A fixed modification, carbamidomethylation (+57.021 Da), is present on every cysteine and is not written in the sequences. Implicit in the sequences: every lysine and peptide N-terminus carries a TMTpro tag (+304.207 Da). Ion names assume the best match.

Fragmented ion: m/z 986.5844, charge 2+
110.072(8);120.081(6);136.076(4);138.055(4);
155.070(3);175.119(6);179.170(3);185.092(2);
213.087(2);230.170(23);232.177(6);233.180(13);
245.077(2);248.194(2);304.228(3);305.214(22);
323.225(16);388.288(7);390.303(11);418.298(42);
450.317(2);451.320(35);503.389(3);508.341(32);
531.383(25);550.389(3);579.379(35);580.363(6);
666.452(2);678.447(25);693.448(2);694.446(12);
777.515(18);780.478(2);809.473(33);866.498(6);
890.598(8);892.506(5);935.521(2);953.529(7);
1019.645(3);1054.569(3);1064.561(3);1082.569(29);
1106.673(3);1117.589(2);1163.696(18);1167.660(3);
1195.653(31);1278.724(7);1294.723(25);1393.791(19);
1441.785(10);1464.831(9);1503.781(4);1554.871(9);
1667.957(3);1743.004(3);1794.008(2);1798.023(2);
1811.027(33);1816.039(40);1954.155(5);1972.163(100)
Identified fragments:
imm(Y) 136.076
intact tag 305.214
a1 390.303
b1 418.298
y1 451.320
a2 503.389
y2 508.341
b2 531.383
y3 579.379
a3 666.452
y4 678.447
b3 694.446
y5 777.515
b4 809.473
b5 866.498
y6 890.598
b6-18 935.521
b6 953.529
y7 1019.645
a7 1054.569
b7-18 1064.561
b7 1082.569
y8 1106.673
y9 1163.696
a8 1167.660
b8 1195.653
y10 1278.724
b9 1294.723
b10 1393.791
y11 1441.785
b11 1464.831
y12 1554.871
precursor 1972.163
Peptide candidates:
1. LLYDGSEIVVAGK, probability 99%
PTMs: only the fixed ones
Chemical formula: C78[13C]14H152N16[15N]4O26
Theoretical neutral mass: 1971.1538 Da
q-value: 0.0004
Protein: Inter-alpha-trypsin inhibitor heavy chain H4 isoform X1 (LOC103060470, A0A9F5J9C9)
Species: Python bivittatus
Measured neutral mass: 1971.154 Da

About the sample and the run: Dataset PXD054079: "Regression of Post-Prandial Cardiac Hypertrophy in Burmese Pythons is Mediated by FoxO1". The sample was prepared from Python bivittatus. Sample conditions: material: heart ventricle tissue; mixed: pooled feeding timepoints (TMT multiplex). For digestion, trypsin was used. Measurements were performed with Q Exactive HF-X as the instrument. The software merged each recognised isotope cluster into one peak at charge 1.